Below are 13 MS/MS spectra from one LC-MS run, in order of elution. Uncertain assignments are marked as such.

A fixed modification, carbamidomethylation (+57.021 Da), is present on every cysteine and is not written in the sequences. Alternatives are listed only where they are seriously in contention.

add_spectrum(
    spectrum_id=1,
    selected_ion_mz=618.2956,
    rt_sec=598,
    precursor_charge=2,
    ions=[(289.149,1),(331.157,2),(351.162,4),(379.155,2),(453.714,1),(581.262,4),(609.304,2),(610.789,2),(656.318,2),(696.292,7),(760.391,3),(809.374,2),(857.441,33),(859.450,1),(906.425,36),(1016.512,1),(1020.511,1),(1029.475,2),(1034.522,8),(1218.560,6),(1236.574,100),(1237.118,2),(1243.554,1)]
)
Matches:
* GTGYPGGGAAASAAK | tentative
Peaks accounted for: {"857.441": "y11", "760.391": "y10", "379.155": "b4", "609.304": "precursor-H2O^2+", "1020.511": "y12"}

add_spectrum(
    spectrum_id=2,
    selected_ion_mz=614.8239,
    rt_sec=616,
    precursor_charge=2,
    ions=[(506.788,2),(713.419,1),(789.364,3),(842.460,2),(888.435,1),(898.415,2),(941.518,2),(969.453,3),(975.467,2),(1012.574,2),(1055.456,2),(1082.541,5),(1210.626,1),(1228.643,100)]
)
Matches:
* SEAVERPEAIK | fairly confident
Theoretical neutral mass: 1227.6459 Da
Explained intensity: 93%
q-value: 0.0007
Peaks accounted for: {"1228.643": "precursor", "1082.541": "b10", "969.453": "b9", "842.460": "y7", "1012.574": "y9", "941.518": "y8", "898.415": "b8", "506.788": "y9^2+", "713.419": "y6"}

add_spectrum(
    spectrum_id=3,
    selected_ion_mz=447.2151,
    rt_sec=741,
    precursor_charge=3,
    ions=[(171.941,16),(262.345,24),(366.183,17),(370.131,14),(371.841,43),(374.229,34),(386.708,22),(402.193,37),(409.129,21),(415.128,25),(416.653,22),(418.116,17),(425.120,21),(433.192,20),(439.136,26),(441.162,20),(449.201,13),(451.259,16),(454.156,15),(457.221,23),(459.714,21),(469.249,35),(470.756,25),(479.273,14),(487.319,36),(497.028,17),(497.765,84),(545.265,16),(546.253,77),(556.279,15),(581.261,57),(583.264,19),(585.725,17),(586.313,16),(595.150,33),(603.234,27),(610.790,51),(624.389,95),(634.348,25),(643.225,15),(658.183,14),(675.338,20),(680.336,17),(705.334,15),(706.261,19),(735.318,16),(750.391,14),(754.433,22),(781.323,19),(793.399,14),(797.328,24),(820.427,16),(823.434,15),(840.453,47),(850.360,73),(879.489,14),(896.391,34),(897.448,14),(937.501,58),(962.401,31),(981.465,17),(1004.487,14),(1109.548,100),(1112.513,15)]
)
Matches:
* TEDGPSEHLNIK | confident
Theoretical neutral mass: 1338.6416 Da
Explained intensity: 21%
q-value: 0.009
Peaks accounted for: {"1109.548": "y10", "497.765": "y9^2+", "937.501": "y8", "610.790": "y11-H2O^2+", "840.453": "y7", "487.319": "y4"}

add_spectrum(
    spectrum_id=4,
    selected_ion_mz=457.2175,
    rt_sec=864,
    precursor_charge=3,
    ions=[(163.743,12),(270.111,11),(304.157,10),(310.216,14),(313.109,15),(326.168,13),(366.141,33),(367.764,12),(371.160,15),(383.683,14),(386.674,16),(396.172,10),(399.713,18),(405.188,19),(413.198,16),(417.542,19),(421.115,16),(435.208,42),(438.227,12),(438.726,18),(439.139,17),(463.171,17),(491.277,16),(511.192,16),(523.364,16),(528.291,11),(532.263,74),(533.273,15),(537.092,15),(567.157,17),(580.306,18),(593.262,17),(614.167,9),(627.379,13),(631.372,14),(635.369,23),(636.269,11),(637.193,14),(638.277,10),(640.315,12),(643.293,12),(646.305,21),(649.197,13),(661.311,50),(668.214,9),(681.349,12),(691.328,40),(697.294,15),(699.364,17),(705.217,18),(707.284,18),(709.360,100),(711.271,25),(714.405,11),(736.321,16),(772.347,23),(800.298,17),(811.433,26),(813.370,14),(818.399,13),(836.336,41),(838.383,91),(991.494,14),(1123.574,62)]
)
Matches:
* VHETLEEIDER | leaning
Peaks accounted for: {"709.360": "b6", "838.383": "b7", "532.263": "y4", "661.311": "y5", "691.328": "b6-H2O", "772.347": "y6-H2O", "580.306": "b5", "386.674": "y6-H2O^2+", "681.349": "a6", "643.293": "y5-H2O", "304.157": "y2"}

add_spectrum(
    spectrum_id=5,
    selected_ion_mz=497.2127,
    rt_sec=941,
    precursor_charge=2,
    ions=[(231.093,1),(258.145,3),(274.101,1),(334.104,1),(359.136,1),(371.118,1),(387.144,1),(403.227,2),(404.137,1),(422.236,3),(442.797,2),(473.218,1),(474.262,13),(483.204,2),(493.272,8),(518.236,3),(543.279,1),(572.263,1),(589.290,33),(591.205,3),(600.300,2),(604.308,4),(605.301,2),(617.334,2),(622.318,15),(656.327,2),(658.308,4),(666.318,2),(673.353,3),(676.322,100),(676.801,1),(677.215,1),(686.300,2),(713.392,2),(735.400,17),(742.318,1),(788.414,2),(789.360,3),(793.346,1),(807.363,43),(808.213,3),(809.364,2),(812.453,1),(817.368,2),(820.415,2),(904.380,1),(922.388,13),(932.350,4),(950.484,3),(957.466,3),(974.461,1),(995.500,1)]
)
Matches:
* ADMSDALDR | confident
Theoretical neutral mass: 992.4233 Da
Explained intensity: 65%
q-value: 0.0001
Peaks accounted for: {"676.322": "y6", "807.363": "y7", "589.290": "y5", "922.388": "y8", "474.262": "y4", "658.308": "y6-H2O", "591.205": "b6", "403.227": "y3", "904.380": "y8-H2O", "334.104": "internal-DMS", "572.263": "y5-NH3", "274.101": "internal-SDA"}

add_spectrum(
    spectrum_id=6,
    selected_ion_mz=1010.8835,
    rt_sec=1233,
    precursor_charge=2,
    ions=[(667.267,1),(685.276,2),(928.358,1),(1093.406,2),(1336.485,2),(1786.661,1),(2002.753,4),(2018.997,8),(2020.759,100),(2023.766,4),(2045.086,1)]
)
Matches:
* YAGTEYGGECYCDNSFK | tentative
Peaks accounted for: {"2020.759": "precursor", "685.276": "b6", "1336.485": "y11", "1093.406": "y8", "1786.661": "y15", "928.358": "b9", "667.267": "b6-H2O"}

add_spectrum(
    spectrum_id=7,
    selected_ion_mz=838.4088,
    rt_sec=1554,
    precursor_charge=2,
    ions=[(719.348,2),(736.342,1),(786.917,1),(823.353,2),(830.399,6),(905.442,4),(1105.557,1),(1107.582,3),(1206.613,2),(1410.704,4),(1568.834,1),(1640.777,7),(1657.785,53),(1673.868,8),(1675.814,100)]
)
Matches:
* QHGFTSISVMNEVAR | fairly confident
Theoretical neutral mass: 1674.8148 Da
Explained intensity: 58%
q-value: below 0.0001
Peaks accounted for: {"1675.814": "precursor", "905.442": "y8", "1410.704": "y13", "1206.613": "y11", "719.348": "y6", "1105.557": "y10"}

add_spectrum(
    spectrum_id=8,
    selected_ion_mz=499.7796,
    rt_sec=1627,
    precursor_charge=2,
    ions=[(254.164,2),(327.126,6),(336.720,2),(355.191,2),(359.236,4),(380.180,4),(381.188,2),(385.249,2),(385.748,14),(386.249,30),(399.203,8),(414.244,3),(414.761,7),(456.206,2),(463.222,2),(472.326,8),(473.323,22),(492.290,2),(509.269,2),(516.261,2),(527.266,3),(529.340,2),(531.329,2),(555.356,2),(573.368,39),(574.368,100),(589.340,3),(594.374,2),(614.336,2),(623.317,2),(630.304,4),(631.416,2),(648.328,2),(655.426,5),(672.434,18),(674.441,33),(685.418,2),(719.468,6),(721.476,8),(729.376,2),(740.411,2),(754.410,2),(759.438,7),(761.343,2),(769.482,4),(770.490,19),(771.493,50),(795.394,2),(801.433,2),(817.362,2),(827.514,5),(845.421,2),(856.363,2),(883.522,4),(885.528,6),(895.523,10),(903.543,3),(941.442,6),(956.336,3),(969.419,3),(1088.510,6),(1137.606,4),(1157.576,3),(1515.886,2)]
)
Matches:
* DGGPVTILAR | confident
Theoretical neutral mass: 997.5556 Da
Explained intensity: 17%
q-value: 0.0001
Peaks accounted for: {"573.368": "y5", "672.434": "y6", "472.326": "y4", "327.126": "b4", "359.236": "y3", "769.482": "y7", "883.522": "y9", "336.720": "y6^2+", "555.356": "y5-H2O", "385.249": "y7^2+"}

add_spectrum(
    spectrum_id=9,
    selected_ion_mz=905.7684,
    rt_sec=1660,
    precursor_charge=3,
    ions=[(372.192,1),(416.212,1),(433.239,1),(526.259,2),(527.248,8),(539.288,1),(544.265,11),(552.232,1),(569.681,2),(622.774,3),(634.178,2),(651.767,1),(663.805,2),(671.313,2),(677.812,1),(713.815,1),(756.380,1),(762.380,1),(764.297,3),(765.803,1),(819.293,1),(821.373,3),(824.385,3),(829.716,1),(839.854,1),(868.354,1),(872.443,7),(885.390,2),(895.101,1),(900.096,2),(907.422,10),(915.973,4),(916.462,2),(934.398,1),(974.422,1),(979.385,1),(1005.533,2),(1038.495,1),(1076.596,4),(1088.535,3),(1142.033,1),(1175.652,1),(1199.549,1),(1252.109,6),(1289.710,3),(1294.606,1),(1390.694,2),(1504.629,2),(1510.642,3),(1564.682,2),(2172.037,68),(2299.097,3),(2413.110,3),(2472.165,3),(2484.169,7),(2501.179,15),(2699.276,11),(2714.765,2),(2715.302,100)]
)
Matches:
* TLSNQPEDSPQQTNVADDLPLHAPK | fairly confident
Theoretical neutral mass: 2714.3148 Da
Explained intensity: 71%
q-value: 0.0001
Peaks accounted for: {"2715.302": "precursor", "2172.037": "y20", "2501.179": "y23", "544.265": "b5", "527.248": "b5-NH3", "872.443": "y16^2+", "2484.169": "y23-NH3", "915.973": "y17^2+", "1289.710": "y12", "2472.165": "b23", "900.096": "precursor-NH3^3+", "526.259": "b5-H2O", "1005.533": "y9", "885.390": "b8", "868.354": "b8-NH3", "416.212": "b4", "1175.652": "y11", "1142.033": "y21-NH3^2+"}

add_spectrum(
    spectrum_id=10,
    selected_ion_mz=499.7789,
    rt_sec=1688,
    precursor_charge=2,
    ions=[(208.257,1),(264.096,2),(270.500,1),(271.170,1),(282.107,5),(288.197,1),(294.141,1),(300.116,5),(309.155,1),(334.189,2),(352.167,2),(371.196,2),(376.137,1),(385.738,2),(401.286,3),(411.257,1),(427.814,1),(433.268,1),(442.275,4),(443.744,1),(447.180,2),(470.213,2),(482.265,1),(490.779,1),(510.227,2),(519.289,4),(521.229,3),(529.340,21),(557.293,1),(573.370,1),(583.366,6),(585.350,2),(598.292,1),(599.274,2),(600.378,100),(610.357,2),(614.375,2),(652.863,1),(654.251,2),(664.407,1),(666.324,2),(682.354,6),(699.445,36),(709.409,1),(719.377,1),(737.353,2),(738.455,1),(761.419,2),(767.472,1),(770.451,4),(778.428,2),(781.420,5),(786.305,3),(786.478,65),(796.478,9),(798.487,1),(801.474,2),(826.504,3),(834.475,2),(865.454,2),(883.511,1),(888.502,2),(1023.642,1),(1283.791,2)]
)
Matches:
* DPSVAQILR | confident
Theoretical neutral mass: 997.5556 Da
Explained intensity: 70%
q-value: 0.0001
Peaks accounted for: {"600.378": "y5", "786.478": "y7", "699.445": "y6", "529.340": "y4", "282.107": "b3-H2O", "300.116": "b3", "442.275": "y8^2+", "401.286": "y3", "470.213": "b5", "271.170": "y2-NH3", "433.268": "y8-H2O^2+", "490.779": "precursor-H2O^2+", "288.197": "y2"}

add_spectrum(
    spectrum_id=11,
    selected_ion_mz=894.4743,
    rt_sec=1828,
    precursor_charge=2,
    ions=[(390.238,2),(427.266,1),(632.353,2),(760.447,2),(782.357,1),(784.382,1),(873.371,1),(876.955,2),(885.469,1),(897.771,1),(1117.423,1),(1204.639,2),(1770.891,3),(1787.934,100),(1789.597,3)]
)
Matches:
* NQVLESEVEKLEGSVK | fairly confident
Theoretical neutral mass: 1786.9313 Da
Explained intensity: 89%
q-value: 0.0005
Peaks accounted for: {"1787.934": "precursor", "1204.639": "y11", "760.447": "y7", "632.353": "y6", "390.238": "y4", "885.469": "precursor-H2O^2+", "782.357": "b7-H2O"}

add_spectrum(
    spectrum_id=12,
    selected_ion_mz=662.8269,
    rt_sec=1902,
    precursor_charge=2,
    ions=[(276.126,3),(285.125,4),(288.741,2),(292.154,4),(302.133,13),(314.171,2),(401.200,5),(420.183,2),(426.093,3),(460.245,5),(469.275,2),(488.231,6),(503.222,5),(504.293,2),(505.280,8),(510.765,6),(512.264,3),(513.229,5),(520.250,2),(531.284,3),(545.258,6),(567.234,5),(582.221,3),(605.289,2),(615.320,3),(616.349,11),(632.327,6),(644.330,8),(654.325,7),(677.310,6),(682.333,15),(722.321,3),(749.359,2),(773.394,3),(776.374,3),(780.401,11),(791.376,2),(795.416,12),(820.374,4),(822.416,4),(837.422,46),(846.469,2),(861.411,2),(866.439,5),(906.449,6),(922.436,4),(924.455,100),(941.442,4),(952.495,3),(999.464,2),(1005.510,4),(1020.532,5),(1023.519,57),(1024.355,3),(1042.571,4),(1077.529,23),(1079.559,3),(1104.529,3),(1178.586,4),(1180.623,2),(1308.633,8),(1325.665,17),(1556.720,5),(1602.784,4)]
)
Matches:
* DSVVSGFQWATK | fairly confident
Theoretical neutral mass: 1323.6459 Da
Explained intensity: 53%
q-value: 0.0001
Peaks accounted for: {"924.455": "y8", "1023.519": "y9", "837.422": "y7", "302.133": "b3", "780.401": "y6", "505.280": "y4", "488.231": "b5", "906.449": "y8-H2O", "545.258": "b6", "401.200": "b4", "820.374": "b8", "1005.510": "y9-H2O", "512.264": "y9^2+", "615.320": "y5-H2O", "420.183": "internal-SGFQ"}

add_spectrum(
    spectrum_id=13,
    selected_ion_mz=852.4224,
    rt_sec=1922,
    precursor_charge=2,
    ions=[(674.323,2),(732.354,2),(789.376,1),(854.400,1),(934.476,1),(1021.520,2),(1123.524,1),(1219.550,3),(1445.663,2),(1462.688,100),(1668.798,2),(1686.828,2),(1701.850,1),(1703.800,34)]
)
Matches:
* LQPQDTSFLDISDPK | fairly confident
Theoretical neutral mass: 1702.8414 Da
Explained intensity: 69%
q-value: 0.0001
Peaks accounted for: {"1462.688": "y13", "1021.520": "y9", "1445.663": "y13-NH3", "674.323": "y6", "934.476": "y8"}

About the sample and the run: The origin of the sample is Periconia digitata. Proteomic data were generated to support genome annotation of the fungus Periconia digitata, grown in several liquid media. Mycelium proteins were extracted sequentially with different buffers and analysed by LC-MS/MS. Experimental condition: strain: Y3 (CNCM I-4278); material: mycelium. Protein cleavage by trypsin. Spectra from timsTOF Pro.